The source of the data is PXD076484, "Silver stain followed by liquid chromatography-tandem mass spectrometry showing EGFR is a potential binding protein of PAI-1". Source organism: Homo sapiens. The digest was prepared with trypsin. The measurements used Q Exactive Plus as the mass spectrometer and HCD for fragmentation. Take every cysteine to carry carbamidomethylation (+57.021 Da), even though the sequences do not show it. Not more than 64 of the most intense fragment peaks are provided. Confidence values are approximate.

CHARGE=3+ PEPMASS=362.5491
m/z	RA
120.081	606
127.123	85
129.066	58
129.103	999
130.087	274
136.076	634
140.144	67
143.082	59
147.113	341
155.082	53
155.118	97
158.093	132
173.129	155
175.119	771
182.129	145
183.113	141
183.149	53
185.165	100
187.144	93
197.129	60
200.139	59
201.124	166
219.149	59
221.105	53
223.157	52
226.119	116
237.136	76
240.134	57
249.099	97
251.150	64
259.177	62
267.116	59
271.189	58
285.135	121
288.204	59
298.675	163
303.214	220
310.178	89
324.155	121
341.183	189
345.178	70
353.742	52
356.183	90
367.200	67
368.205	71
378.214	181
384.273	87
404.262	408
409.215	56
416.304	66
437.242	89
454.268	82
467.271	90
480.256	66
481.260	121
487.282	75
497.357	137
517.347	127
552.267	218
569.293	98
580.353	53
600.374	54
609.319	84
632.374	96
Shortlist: not identified